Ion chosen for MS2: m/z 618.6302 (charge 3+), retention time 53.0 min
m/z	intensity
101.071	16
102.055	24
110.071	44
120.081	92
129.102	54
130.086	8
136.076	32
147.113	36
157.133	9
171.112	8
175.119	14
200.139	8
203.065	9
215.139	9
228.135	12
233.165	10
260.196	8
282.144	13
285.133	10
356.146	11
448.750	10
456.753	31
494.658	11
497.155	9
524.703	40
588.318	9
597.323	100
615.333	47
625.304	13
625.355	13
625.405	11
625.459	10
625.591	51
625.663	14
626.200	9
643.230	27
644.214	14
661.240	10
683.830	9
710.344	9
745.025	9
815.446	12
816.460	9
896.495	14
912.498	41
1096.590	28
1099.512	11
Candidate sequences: {"ESSDNQPPSPSLPEELK": "90%"}
Mods: none
Elemental formula: C78H124N20O32
Theoretical neutral mass: 1852.8691 Da
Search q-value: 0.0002
Organism: Mus musculus
Order not shown by the fragments: E1-Q6, P8-S9, S11-L12, P13-E15
Ion assignments: 101.071 Q immonium, 102.055 a1, 129.102 y1-18, 130.086 y1-17, 147.113 y1, 260.196 y2, 282.144 internal PPS, 356.146 internal PEE, 456.753 y8^2, 588.318 y11-18^2, 597.323 y11^2, 615.333 y5, 643.230 b6-18, 644.214 b6-17, 661.240 b6, 815.446 y7, 912.498 y8, 1096.590 y10

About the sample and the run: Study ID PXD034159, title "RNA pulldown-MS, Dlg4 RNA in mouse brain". Biological source: Mus musculus. Experimental condition: material: brain lysate; extract: RNA pulldown eluate (biotin elution). The digesting enzyme was trypsin. Acquisition instrument: Q Exactive HF.